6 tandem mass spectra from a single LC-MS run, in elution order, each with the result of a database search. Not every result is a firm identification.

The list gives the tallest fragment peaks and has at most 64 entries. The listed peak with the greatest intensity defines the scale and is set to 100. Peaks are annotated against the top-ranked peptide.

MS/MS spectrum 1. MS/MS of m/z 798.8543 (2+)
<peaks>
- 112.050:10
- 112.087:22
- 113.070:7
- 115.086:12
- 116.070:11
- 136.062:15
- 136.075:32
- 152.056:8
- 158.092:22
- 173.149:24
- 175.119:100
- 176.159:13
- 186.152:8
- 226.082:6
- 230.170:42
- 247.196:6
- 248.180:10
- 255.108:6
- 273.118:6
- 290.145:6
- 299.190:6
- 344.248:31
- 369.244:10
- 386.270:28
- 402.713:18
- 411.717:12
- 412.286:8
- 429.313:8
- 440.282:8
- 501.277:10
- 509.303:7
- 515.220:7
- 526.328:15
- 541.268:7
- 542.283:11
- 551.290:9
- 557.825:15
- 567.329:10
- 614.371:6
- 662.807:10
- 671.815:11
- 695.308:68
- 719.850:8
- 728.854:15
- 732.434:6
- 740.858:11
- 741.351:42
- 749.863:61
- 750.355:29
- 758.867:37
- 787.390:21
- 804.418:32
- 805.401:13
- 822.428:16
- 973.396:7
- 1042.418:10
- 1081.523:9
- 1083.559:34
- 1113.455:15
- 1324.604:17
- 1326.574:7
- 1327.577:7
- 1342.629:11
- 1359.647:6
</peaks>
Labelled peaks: {"112.09": "R-NH3 immonium", "136.08": "Y immonium", "158.09": "y1-NH3+", "175.12": "y1+", "230.17": "cleaved tag", "273.12": "y2-NH3+", "290.15": "y2+", "386.27": "b1+", "402.71": "b5-H3PO4++", "429.31": "a2+", "440.28": "b2-NH3+", "515.22": "y4-NH3+", "526.33": "b3-H3PO4+", "541.27": "b7-H3PO4++", "662.81": "b9-H3PO4++", "695.31": "y5+", "749.86": "parent-H3PO4++", "804.42": "b5-H3PO4+", "973.40": "y7+", "1042.42": "y8-H3PO4+", "1081.52": "b7-H3PO4+", "1113.46": "y9-H3PO4+", "1324.60": "b9-H3PO4+"}
Interpretation: [+229.1629]-RAS[+79.9663]YDYNQDR
Conf.: 99%
Could also be: -
Protein match: Msx2-interacting protein (SPEN, Q96T58)
Observed mass: 1595.694 Da

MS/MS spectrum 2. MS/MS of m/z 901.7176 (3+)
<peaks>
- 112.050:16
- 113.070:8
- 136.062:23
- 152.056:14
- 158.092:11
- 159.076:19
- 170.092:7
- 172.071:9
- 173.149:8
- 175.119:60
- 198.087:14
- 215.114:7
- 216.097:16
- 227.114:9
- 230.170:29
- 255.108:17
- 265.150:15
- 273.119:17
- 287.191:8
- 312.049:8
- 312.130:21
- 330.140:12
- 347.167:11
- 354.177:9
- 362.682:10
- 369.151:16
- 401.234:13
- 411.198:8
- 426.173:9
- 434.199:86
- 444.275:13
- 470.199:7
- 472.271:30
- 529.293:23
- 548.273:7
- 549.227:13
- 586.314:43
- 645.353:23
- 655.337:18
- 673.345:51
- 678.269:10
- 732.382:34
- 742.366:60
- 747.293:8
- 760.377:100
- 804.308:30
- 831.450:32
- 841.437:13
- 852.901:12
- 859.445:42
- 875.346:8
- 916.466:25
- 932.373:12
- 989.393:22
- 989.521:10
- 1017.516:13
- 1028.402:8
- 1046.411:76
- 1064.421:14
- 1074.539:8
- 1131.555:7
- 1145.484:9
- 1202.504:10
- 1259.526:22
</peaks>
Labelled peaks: {"158.09": "y1-NH3+", "159.08": "int GT", "172.07": "int GGG", "175.12": "y1+", "198.09": "int GTG-H2O", "216.10": "int GTG", "230.17": "cleaved tag", "273.12": "y2-NH3+", "287.19": "b1+", "330.14": "y3-NH3+", "347.17": "y3+", "401.23": "b3+", "434.20": "y4+", "444.28": "a4+", "472.27": "b4+", "529.29": "b5+", "549.23": "y5+", "586.31": "b6+", "645.35": "a7+", "655.34": "b7-H2O+", "673.35": "b7+", "678.27": "y6+", "732.38": "a8+", "742.37": "b8-H2O+", "747.29": "y7-H3PO4+", "760.38": "b8+", "804.31": "y8-H3PO4+", "831.45": "a9+", "841.44": "b9-H2O+", "859.45": "b9+", "875.35": "y9-H3PO4+", "916.47": "b10+", "932.37": "y10-H3PO4+", "989.39": "y11-H3PO4+", "989.52": "a11+", "1017.52": "b11+", "1046.41": "y12-H3PO4+", "1074.54": "b12+", "1131.56": "b13+", "1145.48": "y13-H3PO4+", "1202.50": "y14-H3PO4+", "1259.53": "y15-H3PO4+"}
Interpretation: [+229.1629]-GGGAGGSSVGTGGGGTGGVGGGAGS[+79.9663]EDSGDR
Conf.: 99%
Could also be: -
Protein match: E3 ubiquitin-protein ligase RING1 (RING1, Q06587)
Observed mass: 2702.131 Da

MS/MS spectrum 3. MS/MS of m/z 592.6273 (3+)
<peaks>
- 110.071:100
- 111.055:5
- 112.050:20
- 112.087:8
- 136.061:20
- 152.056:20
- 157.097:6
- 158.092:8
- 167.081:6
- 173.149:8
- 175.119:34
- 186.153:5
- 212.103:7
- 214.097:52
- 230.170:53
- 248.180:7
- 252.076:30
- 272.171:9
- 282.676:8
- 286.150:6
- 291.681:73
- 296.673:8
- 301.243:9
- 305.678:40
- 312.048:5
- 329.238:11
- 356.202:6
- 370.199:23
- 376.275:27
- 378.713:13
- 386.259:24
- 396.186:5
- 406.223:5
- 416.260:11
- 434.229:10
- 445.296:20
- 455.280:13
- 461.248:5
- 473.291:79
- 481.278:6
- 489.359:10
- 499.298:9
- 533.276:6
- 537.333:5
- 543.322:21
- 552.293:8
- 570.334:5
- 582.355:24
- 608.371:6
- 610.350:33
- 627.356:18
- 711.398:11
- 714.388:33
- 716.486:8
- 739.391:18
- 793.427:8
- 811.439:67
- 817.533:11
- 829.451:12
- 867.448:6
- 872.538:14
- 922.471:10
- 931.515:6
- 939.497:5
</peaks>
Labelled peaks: {"110.07": "H immonium", "112.09": "R-NH3 immonium", "158.09": "y1-NH3+", "175.12": "y1+", "230.17": "cleaved tag", "286.15": "y2-NH3+", "296.67": "b4-H2O++", "301.24": "a1+", "305.68": "b4++", "329.24": "b1+", "370.20": "b5++", "386.26": "b2+", "406.22": "y8-H3PO4++", "416.26": "y3+", "434.23": "b6++", "445.30": "a3+", "455.28": "b3-H2O+", "473.29": "b3+", "499.30": "y4-H3PO4+", "570.33": "y5-H3PO4+", "582.36": "a4+", "610.35": "b4+", "627.36": "y6-H3PO4+", "711.40": "a5+", "714.39": "y7-H3PO4+", "739.39": "b5+", "811.44": "y8-H3PO4+", "867.45": "b6+", "939.50": "y9-H3PO4+"}
Interpretation: [+229.1629]-VGSHEQPSGAT[+79.9663]LQR
Conf.: 99%
Could also be: -
Protein match: Protein MTSS 2 (MTSS2, Q765P7)
Observed mass: 1774.860 Da

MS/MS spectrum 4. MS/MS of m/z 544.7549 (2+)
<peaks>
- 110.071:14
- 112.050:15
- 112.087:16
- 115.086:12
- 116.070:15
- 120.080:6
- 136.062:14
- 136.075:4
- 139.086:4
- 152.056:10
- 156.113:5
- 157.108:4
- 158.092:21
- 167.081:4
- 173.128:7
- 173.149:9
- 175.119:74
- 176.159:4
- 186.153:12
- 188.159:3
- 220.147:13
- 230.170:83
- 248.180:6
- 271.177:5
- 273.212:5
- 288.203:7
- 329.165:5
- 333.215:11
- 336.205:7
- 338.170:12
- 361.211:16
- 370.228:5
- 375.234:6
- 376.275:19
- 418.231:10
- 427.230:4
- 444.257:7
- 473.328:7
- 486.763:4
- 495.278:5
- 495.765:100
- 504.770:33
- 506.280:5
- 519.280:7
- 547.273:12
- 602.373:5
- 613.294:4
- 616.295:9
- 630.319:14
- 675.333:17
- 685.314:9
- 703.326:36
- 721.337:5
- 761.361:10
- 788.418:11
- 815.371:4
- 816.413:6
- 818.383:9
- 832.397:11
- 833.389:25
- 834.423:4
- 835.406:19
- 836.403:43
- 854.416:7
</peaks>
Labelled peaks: {"112.09": "R-NH3 immonium", "157.11": "y1-H2O+", "158.09": "y1-NH3+", "175.12": "y1+", "230.17": "cleaved tag", "271.18": "y2-NH3+", "288.20": "y2+", "333.22": "a1+", "361.21": "b1+", "375.23": "y3+", "418.23": "b2+", "444.26": "y4-H3PO4+", "495.77": "parent-H3PO4++", "519.28": "a3+", "547.27": "b3+", "616.30": "b4-H3PO4+", "630.32": "y6-H3PO4+", "703.33": "b5-H3PO4+", "816.41": "b6-H3PO4+"}
Interpretation: [+229.1629]-MGES[+79.9663]SLR
Conf.: 90%
Could also be: [+229.1629]-MGESS[+79.9663]LR, probability 5%
The fragments leave the site open.
Observed mass: 1087.495 Da

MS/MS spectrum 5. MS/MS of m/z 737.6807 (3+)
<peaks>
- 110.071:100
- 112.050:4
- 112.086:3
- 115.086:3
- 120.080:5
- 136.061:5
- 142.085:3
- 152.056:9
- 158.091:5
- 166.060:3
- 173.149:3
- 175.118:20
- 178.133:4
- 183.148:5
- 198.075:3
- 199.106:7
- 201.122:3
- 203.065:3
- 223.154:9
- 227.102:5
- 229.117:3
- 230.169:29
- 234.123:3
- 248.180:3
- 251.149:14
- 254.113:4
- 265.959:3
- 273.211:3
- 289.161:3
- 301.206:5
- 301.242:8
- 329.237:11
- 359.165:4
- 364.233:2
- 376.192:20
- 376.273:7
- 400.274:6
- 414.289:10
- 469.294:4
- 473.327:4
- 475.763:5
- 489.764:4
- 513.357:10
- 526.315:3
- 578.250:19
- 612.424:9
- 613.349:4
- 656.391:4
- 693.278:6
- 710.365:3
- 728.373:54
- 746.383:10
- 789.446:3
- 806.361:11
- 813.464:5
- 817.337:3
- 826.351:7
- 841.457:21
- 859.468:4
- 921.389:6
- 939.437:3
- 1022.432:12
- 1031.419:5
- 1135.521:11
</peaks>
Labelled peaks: {"110.07": "H immonium", "112.09": "R-NH3 immonium", "158.09": "y1-NH3+", "175.12": "y1+", "201.12": "int DL-CO", "203.07": "int SD", "223.15": "int LH-CO", "229.12": "int DL", "230.17": "cleaved tag", "251.15": "int LH", "289.16": "y2+", "301.24": "a1+", "329.24": "b1+", "359.17": "y3-NH3+", "364.23": "int LHL", "376.19": "y3+", "400.27": "b2+", "469.29": "b3-H3PO4+", "489.76": "b8-H3PO4++", "526.32": "b4-H3PO4+", "578.25": "y5+", "613.35": "b5-H3PO4+", "693.28": "y6+", "728.37": "b6-H3PO4+", "806.36": "y7+", "826.35": "b6+", "841.46": "b7-H3PO4+", "921.39": "y8+", "939.44": "b7+", "1022.43": "y9+", "1135.52": "y10+"}
Interpretation: [+229.1629]-VAS[+79.9663]GSDLHLTDIDSDSNR
Conf.: 80%
Could also be: [+229.1629]-VASGS[+79.9663]DLHLTDIDSDSNR, probability 10%
The fragments leave the site open.
Protein match: Unconventional myosin-XVIIIa (MYO18A, Q92614)
Observed mass: 2210.020 Da

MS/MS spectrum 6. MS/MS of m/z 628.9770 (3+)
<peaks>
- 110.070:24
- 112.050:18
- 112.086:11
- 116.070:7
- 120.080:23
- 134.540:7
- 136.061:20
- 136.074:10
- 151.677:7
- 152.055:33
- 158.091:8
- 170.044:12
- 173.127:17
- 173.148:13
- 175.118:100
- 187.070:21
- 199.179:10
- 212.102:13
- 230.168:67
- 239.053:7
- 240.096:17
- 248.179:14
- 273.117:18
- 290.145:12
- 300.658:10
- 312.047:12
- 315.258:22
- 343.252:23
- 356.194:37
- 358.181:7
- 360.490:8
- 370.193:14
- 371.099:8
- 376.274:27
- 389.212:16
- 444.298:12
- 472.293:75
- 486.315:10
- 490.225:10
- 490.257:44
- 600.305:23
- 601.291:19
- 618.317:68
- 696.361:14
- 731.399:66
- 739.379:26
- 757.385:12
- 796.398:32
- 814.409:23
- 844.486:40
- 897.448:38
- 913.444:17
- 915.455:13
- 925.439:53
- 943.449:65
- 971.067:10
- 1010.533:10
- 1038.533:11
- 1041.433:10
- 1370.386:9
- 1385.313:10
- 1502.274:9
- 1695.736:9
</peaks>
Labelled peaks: {"112.09": "R-NH3 immonium", "158.09": "y1-NH3+", "175.12": "y1+", "187.07": "int EG", "230.17": "cleaved tag", "273.12": "y2-NH3+", "290.15": "y2+", "300.66": "y5-H2O++", "315.26": "a1+", "343.25": "b1+", "389.21": "y3+", "444.30": "a2+", "472.29": "b2+", "490.26": "y4+", "600.31": "y5-H2O+", "601.29": "y5-NH3+", "618.32": "y5+", "731.40": "y6+", "757.39": "b5-H3PO4+", "814.41": "b6-H3PO4+", "844.49": "y7+", "943.45": "b7-H3PO4+", "1041.43": "b7+"}
Interpretation: [+229.1629]-LESS[+79.9663]EGEIIQTVDR
Conf.: 60%
Could also be: [+229.1629]-LES[+79.9663]SEGEIIQTVDR, probability 40%
The fragments leave the site open.
Protein match: Protein SCAF11 (SCAF11, Q99590)
Observed mass: 1883.909 Da

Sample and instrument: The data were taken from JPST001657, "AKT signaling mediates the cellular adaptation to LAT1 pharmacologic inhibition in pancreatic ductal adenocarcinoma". The sample derives from Homo sapiens. Cleaved with trypsin. Acquired on Q Exactive.